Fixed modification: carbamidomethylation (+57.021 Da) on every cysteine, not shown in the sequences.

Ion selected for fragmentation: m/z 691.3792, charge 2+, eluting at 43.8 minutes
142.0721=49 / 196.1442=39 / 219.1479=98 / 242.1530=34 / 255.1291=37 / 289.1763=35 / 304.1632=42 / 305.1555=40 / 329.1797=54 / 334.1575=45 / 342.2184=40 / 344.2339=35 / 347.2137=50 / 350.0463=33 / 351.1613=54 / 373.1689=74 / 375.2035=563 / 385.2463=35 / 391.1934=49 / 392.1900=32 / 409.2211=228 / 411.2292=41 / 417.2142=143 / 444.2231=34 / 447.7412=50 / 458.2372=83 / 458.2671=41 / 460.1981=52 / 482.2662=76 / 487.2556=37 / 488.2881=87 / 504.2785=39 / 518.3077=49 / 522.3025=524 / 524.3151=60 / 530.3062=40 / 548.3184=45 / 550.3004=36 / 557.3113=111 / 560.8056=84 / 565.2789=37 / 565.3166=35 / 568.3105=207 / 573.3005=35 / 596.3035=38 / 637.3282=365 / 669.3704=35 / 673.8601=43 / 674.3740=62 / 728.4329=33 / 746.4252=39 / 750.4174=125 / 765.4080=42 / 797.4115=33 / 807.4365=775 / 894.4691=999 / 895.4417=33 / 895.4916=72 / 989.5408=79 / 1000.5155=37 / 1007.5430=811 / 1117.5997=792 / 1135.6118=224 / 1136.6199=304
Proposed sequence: FVQLSGLDLSFR, 0.99
Mods: none
Calculated monoisotopic mass: 1380.7402 Da
Cleavages seen: 8 of 11
Measured neutral mass: 1380.744 Da
Fragment annotation: 894.4691 -> y8; 1007.5430 -> y9; 1117.5997 -> y10-H2O; 807.4365 -> y7; 375.2035 -> b3; 522.3025 -> y4; 637.3282 -> y5; 1136.6199 -> y10 isotope; 409.2211 -> y3; 1135.6118 -> y10; 568.3105 -> y10^2; 750.4174 -> y6; 557.3113 -> b5-H2O; 219.1479 -> a2; 488.2881 -> b4; 989.5408 -> y9-H2O; 329.1797 -> int. QLS; 347.2137 -> a3; 447.7412 -> y8^2; 305.1555 -> y2-NH3; 504.2785 -> y9^2; 392.1900 -> y3-NH3

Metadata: The sample under study is from Caulobacter vibrioides NA1000. Experimental condition: strain: NA1000; material: whole cells. The protease used was trypsin. Data acquired on timsTOF Pro.